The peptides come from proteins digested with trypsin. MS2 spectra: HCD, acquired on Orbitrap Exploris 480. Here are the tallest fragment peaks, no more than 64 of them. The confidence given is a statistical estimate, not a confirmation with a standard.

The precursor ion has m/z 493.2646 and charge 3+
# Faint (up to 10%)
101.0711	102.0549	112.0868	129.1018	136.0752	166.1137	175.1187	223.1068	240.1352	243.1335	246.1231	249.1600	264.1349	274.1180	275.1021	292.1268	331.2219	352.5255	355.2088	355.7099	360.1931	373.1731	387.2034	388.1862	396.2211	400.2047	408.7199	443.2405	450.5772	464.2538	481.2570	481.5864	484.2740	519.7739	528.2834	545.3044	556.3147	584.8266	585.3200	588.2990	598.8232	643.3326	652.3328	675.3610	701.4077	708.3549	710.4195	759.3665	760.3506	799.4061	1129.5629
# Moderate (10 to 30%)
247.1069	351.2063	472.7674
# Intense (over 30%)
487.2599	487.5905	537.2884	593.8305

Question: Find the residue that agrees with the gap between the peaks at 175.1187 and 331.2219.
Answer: Taking the difference yields 156.1032, in agreement with arginine (R), residue mass 156.1011.

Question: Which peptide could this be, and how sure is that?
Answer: {"QYIEKDGALERR": "99%"}

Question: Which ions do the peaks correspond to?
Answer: 101.07 (a1+), 102.05 (Imm-E), 112.09 (Imm-R-NH3), 136.08 (Imm-Y), 166.11 (y2++), 175.12 (y1+), 243.13 (internal IE), 264.13 (a2+), 274.12 (b2-H2O+), 275.10 (b2-NH3+), 292.13 (b2+), 331.22 (y2+), 351.21 (y6++), 373.17 (internal EKD), 387.20 (b3-H2O+), 388.19 (b3-NH3+), 396.22 (y10+++), 400.20 (y7-NH3++), 408.72 (y7++), 443.24 (y3-NH3+), 450.58 (y11+++), 464.25 (y8-NH3++), 472.77 (y8++), 487.26 (p-H2O+++), 487.59 (p-NH3+++), 528.28 (y9-H2O++), 537.29 (y9++), 556.31 (y4-NH3+), 584.83 (y10-H2O++), 585.32 (y10-NH3++), 593.83 (y10++), 643.33 (b11-H2O++), 652.33 (b11++), 675.36 (y11++), 701.41 (y6+), 759.37 (b6-H2O+), 760.35 (b6-NH3+), 799.41 (y7-NH3+), 1129.56 (b10-H2O+)